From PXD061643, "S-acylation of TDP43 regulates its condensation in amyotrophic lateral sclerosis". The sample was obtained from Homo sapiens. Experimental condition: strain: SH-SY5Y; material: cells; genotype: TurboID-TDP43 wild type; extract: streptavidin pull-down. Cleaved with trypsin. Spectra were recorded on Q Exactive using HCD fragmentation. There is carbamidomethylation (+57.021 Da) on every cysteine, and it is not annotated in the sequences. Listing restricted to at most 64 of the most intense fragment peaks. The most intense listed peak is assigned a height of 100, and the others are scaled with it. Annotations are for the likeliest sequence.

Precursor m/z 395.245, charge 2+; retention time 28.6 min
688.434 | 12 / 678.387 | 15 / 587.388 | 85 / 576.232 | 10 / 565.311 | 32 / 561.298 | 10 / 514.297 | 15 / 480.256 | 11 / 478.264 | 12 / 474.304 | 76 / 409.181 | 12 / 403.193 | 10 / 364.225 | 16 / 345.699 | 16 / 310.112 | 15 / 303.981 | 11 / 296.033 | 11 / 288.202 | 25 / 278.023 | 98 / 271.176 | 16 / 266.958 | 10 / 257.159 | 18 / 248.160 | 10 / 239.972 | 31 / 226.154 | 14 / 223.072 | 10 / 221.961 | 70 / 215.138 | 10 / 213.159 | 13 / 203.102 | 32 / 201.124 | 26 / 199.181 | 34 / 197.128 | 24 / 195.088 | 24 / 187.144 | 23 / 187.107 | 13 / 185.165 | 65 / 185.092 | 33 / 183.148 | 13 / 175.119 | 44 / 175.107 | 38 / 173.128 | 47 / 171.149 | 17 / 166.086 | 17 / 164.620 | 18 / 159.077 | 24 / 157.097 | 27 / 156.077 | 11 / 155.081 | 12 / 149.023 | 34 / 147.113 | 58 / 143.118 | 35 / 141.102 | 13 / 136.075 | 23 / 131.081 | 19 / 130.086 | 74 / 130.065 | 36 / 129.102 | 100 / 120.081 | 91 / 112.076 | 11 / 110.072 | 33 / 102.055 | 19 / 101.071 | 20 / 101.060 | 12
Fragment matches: 175.119 [y1+ +R] | 288.202 [y2+ +L] | 474.304 [y4+ +SV] | 587.388 [y5+ +L] | 688.434 [y6+ +T] | 203.102 [b2+ +TT] | 271.176 [y2-NH3+] | 185.092 [b2-H2O+] | 175.107 [a2+]
Matches:
#1 TTLSVLR [98%]
Monoisotopic mass: 788.4756 Da | Bond coverage: 5 of 6 | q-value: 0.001 | Protein: Leucine--tRNA ligase, cytoplasmic (LARS1, Q9P2J5) | Residues: 950-956 | Organism: Homo sapiens | Precursor neutral mass: 788.475 Da | Cleavage: one end was not made by the enzyme